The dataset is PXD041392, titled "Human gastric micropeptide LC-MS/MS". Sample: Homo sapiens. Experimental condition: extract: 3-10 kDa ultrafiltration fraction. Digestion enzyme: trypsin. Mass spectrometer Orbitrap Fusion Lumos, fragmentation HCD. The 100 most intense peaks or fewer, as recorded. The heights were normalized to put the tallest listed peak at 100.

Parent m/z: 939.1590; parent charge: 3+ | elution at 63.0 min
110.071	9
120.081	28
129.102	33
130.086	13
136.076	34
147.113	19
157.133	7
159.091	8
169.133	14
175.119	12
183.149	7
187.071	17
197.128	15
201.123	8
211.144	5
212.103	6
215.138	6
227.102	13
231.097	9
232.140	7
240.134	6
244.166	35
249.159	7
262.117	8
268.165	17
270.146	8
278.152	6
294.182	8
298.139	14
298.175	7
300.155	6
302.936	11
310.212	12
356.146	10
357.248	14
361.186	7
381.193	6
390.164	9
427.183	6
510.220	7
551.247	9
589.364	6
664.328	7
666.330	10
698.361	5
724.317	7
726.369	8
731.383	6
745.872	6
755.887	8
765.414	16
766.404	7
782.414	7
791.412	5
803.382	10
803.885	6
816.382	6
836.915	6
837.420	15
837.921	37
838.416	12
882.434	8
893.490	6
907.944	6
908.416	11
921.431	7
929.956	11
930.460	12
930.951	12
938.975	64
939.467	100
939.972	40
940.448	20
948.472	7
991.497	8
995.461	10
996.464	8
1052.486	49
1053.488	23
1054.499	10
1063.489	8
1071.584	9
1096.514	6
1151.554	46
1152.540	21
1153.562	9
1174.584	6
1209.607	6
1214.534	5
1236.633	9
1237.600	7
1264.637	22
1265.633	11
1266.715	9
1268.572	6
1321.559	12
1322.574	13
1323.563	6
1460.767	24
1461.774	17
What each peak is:
y_1 147.113
y_2 244.166
y_3 357.248
y_10 1071.584
b_2 268.165
b_5 666.330
b_6 765.414
b_7 893.490
b_11++ 698.361
b_12++ 755.887
b_13++ 791.412
b_15++ 929.956
y_1-H2O 129.102
y_1-NH3 130.086
b_10-H2O 1264.637
b_13-H2O++ 782.414
b_15-NH3++ 921.431
int(LDA) 300.155
int(VLP) 310.212
int(PEY) 390.164
imm. H 110.071
imm. F 120.081
imm. Y 136.076
b_15++ M+1 930.460
b_10-H2O M+1 1265.633
Possible sequences:
  (+26.02)-IQFHNVKPEYLDAYNSLTEAVLPK (prob. 85%)
Precursor mass error: -1.4 ppm; Share of listed intensity explained: 27%; Species: Homo sapiens; Observed mass: 2814.455 Da